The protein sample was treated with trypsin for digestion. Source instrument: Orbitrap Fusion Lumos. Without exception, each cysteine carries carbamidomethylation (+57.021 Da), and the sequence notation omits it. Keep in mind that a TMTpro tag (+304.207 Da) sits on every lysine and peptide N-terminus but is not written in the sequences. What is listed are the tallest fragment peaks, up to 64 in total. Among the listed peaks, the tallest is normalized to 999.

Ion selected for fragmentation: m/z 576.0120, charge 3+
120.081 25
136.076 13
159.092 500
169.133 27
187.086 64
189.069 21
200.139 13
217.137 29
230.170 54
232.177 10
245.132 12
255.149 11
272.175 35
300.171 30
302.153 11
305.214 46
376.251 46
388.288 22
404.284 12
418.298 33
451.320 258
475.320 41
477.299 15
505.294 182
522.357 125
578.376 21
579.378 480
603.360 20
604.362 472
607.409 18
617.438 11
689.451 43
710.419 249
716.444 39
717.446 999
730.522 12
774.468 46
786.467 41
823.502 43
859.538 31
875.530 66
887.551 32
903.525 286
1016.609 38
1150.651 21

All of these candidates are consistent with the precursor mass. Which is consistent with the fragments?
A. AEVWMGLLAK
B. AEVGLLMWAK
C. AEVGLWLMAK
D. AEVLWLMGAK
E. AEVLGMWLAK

D: AEVLWLMGAK. b and y ions matched in the spectrum: 5 for A, 7 for B, 6 for C, 11 for D and 7 for E.

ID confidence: near certain
Fragment ions:
451.320  y(1)
522.357  y(2)
579.378  y(3)
710.419  y(4)
823.502  y(5)
376.251  b(1)
505.294  b(2)
604.362  b(3)
717.446  b(4)
903.525  b(5)
1016.609  b(6)
477.299  a(2)
689.451  a(4)
875.530  a(5)
189.069  int(MG)
217.137  int(LM-28)
245.132  int(LM)
272.175  int(LW-28)
300.171  int(LW)
302.153  int(LMG)
159.092  immonium W
305.214  cleaved tag